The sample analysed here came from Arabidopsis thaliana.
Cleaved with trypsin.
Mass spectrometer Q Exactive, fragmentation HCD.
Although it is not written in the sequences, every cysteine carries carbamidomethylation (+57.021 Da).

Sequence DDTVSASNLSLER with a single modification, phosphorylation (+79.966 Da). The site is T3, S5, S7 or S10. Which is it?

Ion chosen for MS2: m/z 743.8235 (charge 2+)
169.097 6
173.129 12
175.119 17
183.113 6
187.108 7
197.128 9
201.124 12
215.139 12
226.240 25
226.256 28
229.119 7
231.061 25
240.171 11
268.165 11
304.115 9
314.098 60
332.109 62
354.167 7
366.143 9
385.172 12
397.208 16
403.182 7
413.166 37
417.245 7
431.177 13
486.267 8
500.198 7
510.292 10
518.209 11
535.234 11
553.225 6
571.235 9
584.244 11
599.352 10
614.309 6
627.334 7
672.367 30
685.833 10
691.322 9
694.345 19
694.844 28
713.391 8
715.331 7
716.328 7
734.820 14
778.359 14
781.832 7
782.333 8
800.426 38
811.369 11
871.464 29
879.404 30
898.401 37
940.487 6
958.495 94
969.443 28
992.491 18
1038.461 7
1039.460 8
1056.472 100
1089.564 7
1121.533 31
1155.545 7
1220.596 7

The modification is placed on S10, which gives DDTVSASNLS(+79.97)LER. Putting the modification on S10 matches y4 at 584.244 and y6 at 811.369; putting it on S7 does not. The ion evidence from y6 at 811.369, y7 at 898.401 and y8 at 969.443 matches a modified S10 and not a modification on S5. Supporting ion data: b3 at 332.109, y7 at 898.401 and y9 at 1056.472. Fit: S10, not T3.

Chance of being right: 99%
Ion assignments:
mz,ion
169.097,internal VS-H2O
173.129,internal TV-CO
175.119,y1
183.113,internal TV-H2O
187.108,internal VS
201.124,internal TV
231.061,b2
304.115,a3
314.098,b3-H2O
332.109,b3
403.182,a4
413.166,b4-H2O
417.245,y3
431.177,b4
486.267,y4-H3PO4
500.198,b5-H2O
518.209,b5
571.235,b6-H2O
584.244,y4
599.352,y5-H3PO4
713.391,y6-H3PO4
734.820,parent-H2O^2
800.426,y7-H3PO4
811.369,y6
871.464,y8-H3PO4
898.401,y7
958.495,y9-H3PO4
969.443,y8
1038.461,y9-H2O
1039.460,y9-H2O isotope
1056.472,y9
1155.545,y10